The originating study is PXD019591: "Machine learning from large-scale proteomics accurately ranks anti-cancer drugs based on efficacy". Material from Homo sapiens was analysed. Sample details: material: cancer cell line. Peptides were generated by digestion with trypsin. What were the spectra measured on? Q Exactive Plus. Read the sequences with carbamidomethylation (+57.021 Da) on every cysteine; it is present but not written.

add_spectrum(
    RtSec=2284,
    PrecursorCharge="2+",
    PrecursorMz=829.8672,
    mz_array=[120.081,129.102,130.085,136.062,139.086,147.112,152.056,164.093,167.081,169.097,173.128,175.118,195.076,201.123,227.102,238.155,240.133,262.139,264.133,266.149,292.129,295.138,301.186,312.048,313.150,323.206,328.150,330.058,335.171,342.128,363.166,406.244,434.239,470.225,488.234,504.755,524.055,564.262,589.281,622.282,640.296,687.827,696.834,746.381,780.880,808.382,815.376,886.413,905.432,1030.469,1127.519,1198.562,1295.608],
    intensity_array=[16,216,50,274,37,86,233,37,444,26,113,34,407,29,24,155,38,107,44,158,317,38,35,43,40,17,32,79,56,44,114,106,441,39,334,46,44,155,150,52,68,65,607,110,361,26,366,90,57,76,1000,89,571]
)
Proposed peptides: {"VS[Phospho]PPAPGSAPETPEDK": "confident"}
PTMs: phosphorylation on S2 | Molecular formula: C68H108N17O29P | Calculated monoisotopic mass: 1657.7236 Da | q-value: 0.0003 | Taxon: Homo sapiens | Residues whose order the peaks leave open: V1-S2, G7-S8, P10-E11, P13-E14
Marked peaks: y(11)+ 1127.52 | y(14)++ 696.83 | y(13)+ 1295.61 | b(5)-H3PO4+ 434.24 | y(7)+ 815.38 | p-H3PO4++ 780.88 | y(4)+ 488.23 | y(1)-H2O+ 129.10 | b(3)-H3PO4+ 266.15 | y(11)++ 564.26 | y(5)+ 589.28 | b(9)-H3PO4+ 746.38 | y(2)+ 262.14 | y(8)+ 886.41 | y(12)+ 1198.56 | y(1)+ 147.11 | y(10)+ 1030.47 | y(14)-H2O++ 687.83 | y(1)-NH3+ 130.09 | int. PED 342.13 | int. APGS 313.15 | y(4)-H2O+ 470.23 | int. PET 328.15 | b(2)-H3PO4+ 169.10 | int. PE 227.10